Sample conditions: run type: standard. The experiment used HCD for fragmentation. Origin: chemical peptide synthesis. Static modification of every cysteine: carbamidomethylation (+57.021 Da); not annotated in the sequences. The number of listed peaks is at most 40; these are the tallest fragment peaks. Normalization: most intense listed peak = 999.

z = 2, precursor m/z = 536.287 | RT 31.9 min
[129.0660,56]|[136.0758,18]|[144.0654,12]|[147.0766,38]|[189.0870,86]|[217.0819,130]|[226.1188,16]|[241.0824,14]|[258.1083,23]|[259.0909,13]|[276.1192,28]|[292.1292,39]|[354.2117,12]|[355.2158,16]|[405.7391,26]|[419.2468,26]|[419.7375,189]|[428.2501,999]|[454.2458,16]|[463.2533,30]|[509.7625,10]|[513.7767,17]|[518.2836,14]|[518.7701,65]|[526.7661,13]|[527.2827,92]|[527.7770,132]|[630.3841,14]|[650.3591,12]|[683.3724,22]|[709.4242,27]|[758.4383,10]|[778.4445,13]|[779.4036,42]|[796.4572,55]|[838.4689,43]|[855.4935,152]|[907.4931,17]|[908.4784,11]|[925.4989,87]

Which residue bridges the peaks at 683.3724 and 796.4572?
The gap comes to 113.0848. The residue that fits is leucine or isoleucine (L/I), residue mass 113.0841.

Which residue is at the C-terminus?
Glutamine [Q].

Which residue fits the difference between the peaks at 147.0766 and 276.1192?
The distance between the peaks is 129.0426, which fits the residue mass of glutamate (E), 129.0426.

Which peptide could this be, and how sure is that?
DTPQKLLEQ
Confidence: very high, 99%

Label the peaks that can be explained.
y1-H2O 129.0660
y1 147.0766
a2 189.0870
b2 217.0819
internal PQ 226.1188
y2-H2O 258.1083
y2-NH3 259.0909
y2 276.1192
internal PQK 354.2117
y7-H2O++ 419.2468
y7-NH3++ 419.7375
y7++ 428.2501
b8-H2O++ 454.2458
b8++ 463.2533
p-H2O++ 527.2827
p-NH3++ 527.7770
y5 630.3841
b6 683.3724
internal PQKLLE 709.4242
y6 758.4383
b7-H2O 778.4445
b7 796.4572
y7-NH3 838.4689
y7 855.4935
b8-H2O 907.4931
b8-NH3 908.4784
b8 925.4989

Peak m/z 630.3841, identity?
m/z 630.3841 = y5; the last 5 residues (KLLEQ), charge 1+.

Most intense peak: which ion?
mz=428.2501; ion=y7++; description=the last 7 residues (PQKLLEQ), charge 2+

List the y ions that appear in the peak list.
y1, y2, y5, y6 and y7.